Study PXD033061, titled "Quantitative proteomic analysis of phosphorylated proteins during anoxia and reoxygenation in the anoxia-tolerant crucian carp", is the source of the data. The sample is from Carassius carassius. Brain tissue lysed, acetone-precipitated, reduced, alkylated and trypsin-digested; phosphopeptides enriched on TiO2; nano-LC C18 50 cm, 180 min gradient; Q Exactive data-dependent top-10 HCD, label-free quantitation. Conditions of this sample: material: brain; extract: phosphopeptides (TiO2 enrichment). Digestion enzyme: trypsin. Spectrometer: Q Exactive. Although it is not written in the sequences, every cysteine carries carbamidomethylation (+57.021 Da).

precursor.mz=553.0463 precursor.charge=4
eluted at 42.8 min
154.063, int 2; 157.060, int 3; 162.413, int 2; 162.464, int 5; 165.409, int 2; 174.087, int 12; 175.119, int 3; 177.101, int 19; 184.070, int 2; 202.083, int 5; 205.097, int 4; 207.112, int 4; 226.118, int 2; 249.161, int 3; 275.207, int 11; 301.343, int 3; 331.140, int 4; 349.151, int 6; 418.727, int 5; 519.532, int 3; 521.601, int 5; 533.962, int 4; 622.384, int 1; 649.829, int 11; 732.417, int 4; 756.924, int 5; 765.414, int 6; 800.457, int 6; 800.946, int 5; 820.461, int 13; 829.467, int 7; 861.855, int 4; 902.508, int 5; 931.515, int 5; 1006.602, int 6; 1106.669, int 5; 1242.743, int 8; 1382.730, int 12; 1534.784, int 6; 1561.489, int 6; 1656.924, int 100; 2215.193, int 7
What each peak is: 275.207 = y2 +KK | 1242.743 = y10 | 800.457 = y14++ | 1656.924 = y15 +G | 902.508 = y16++ +F | 202.083 = b2 +NS | 349.151 = b3 +F | 820.461 = y15-NH3++ | 184.070 = b2-H2O | 331.140 = b3-H2O | 174.087 = a2 | 177.101 = internal-FG-CO | 205.097 = internal-FG
Ranked matches:
1) NSFGFGGSNVHVILRPHDKK - probable, 90%
Modified residues: none | Molecular formula: C99H153N31O27 | Monoisotopic mass: 2208.1552 Da | Backbone bonds with an ion: 7 of 19 | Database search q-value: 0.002 | Neutral mass: 2208.156 Da | Cleavage: one end was not made by the enzyme